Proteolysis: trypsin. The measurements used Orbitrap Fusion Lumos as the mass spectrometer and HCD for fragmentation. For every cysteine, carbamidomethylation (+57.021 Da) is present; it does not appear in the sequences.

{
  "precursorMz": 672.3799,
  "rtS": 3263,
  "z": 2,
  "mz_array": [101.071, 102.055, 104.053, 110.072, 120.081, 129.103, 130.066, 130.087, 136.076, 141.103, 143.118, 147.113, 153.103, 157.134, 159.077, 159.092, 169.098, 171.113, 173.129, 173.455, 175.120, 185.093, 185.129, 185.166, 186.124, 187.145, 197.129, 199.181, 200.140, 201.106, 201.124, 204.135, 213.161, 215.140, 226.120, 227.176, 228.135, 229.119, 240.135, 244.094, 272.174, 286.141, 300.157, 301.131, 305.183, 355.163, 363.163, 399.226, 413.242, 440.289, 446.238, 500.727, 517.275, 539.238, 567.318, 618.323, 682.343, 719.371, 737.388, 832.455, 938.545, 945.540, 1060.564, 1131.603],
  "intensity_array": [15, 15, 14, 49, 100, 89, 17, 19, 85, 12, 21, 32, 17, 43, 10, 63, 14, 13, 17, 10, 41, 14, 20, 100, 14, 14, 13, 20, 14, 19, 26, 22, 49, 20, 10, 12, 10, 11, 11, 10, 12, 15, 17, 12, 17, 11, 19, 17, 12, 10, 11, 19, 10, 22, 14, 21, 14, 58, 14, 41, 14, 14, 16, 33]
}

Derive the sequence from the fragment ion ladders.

The precursor at m/z 672.3799 with charge 2+ has a neutral mass of 1342.745 Da.

y ions, from the C-terminus, starting at water plus a proton (19.018):
y1 175.120: +156.102 = R
y 446.238: +271.118 = a gap, perhaps D + R
y 517.275: +71.037 = A
y 618.323: +101.048 = T
y 719.371: +101.048 = T
y 832.455: +113.084 = L/I
y 945.540: +113.085 = L/I
y 1060.564: +115.024 = D
y 1131.603: +71.039 = A
Remainder from the last y ion to MH+: 212.15 = a gap, perhaps L/I + V

b ladder as read from the N-terminus, with a proton (1.007) as the base:
b2 213.161: +212.154 = a gap, perhaps L/I + V
b 399.226: +186.065 = a gap, perhaps W, or A + D, or E + G

These singly charged ions give only part of the sequence: [212.154]ADLLTTA[271.118]R. Each L may be isoleucine.

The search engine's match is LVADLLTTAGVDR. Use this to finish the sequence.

- LV: calculated 212.152, observed 212.154
- GVD: calculated 271.117, observed 271.118
The peptide's calculated mass is 1342.746 Da.

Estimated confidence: 99%
Identified fragments: {"175.12": "y1", "185.17": "a2", "213.16": "b2", "228.14": "internal-AGV", "286.14": "internal-VAD", "300.16": "internal-ADL", "399.23": "b4", "413.24": "internal-ADLL", "446.24": "y4", "517.28": "y5", "618.32": "y6", "719.37": "y7", "832.46": "y8", "945.54": "y9", "1060.56": "y10", "1131.60": "y11"}